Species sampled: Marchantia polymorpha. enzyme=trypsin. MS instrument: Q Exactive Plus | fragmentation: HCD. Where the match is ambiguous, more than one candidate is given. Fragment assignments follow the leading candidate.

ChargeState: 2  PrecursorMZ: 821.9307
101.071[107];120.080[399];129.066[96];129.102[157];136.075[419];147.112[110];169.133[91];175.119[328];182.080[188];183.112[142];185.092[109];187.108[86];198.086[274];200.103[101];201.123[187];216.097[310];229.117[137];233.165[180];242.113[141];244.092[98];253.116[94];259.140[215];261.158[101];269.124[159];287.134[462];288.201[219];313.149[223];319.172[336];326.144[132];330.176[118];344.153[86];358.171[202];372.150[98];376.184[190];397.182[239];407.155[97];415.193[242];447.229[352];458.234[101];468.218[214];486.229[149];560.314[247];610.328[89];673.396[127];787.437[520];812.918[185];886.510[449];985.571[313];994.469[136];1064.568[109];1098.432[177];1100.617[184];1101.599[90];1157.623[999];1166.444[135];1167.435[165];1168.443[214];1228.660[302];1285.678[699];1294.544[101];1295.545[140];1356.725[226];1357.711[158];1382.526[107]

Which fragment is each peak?
175.119 [y1 +R], 319.172 [y3 +GS], 447.229 [y4 +Q], 560.314 [y5 +I], 673.396 [y6 +L], 787.437 [y7 +N], 886.510 [y8 +V], 985.571 [y9 +V], 1157.623 [y11 +GD], 1228.660 [y12 +A], 1285.678 [y13 +G], 1356.725 [y14 +A], 216.097 [b3 +ASG], 287.134 [b4 +A], 358.171 [b5 +A], 415.193 [b6 +G], 486.229 [b7 +A], 198.086 [b3-H2O], 269.124 [b4-H2O], 397.182 [b6-H2O], 468.218 [b7-H2O], 259.140 [a4], 330.176 [a5], 458.234 [a7], 812.918 [precursor-H2O++], 129.066 [internal GA], 200.103 [internal GAA], 244.092 [internal AGD], 101.071 [immonium Q]

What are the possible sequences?
  ASGAAGAGDVVNLIQGSR [99%]

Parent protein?
AAA+ ATPase domain-containing protein (Mp_6g08350, A0AAF6BPV1), residues 190 to 207.

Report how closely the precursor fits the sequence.
That is an error of +2.1 ppm, since the calculated m/z is 821.9290.

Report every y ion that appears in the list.
y1, y3, y4, y5, y6, y7, y8, y9, y11, y12, y13 and y14.

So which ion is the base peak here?
m/z 1157.623 represents y11, namely the last 11 residues (GDVVNLIQGSR), charge 1+.